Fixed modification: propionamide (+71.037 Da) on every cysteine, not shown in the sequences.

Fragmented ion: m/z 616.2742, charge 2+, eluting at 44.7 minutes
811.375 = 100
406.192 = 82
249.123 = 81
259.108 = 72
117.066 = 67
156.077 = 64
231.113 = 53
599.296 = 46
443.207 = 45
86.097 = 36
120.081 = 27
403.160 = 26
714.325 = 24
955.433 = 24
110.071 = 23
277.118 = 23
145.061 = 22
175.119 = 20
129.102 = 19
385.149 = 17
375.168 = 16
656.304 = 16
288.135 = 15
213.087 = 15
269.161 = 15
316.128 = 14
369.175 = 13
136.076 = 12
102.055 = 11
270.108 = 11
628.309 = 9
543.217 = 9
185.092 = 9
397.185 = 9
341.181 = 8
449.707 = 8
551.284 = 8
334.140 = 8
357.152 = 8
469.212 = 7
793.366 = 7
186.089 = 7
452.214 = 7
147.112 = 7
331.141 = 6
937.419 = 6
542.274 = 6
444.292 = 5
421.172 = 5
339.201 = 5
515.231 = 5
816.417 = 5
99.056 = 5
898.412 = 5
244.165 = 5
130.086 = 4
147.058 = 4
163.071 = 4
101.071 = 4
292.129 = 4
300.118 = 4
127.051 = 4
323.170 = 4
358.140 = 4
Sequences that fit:
1. EFGSPDGVCLH, 99%
Formula: C53H78N14O18S
Monoisotopic mass: 1230.5339 Da
Intensity explained: 79%
Bond coverage: 9 of 10
Peak labels:
m/z 86.097: immonium L/I
m/z 102.055: a1
m/z 110.071: immonium H
m/z 117.066: int(GS-CO)
m/z 120.081: immonium F
m/z 127.051: int(GS-H2O)
m/z 145.061: int(GS)
m/z 156.077: y1
m/z 185.092: int(SP)
m/z 213.087: int(PD)
m/z 249.123: a2
m/z 259.108: b2-H2O
m/z 269.161: y2
m/z 270.108: int(PDG)
m/z 277.118: b2
m/z 288.135: int(CL)
m/z 292.129: int(FGS)
m/z 300.118: int(SPD)
m/z 316.128: b3-H2O
m/z 331.141: int(GVC)
m/z 334.140: b3
m/z 369.175: int(PDGV)
m/z 397.185: y7-H2O++
m/z 403.160: b4-H2O
m/z 406.192: y7++
m/z 421.172: b4
m/z 443.207: y3
m/z 449.707: y8++
m/z 469.212: y9-H2O++
m/z 542.274: y4
m/z 599.296: y5
m/z 656.304: int(PDGVCL)
m/z 714.325: y6
m/z 793.366: y7-H2O
m/z 811.375: y7
m/z 898.412: y8
m/z 937.419: y9-H2O
m/z 955.433: y9

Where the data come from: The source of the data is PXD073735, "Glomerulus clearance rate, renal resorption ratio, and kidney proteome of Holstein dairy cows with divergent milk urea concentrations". The specimen is from Bos taurus. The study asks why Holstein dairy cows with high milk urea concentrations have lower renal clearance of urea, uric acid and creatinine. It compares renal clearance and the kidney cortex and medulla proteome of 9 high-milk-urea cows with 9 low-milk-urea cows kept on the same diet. Experimental condition: strain: German Holstein; material: kidney cortex and medulla; medium: total mixed ration, 15% crude protein. Enzymatic digestion was performed using trypsin. MS/MS acquired on Q Exactive HF.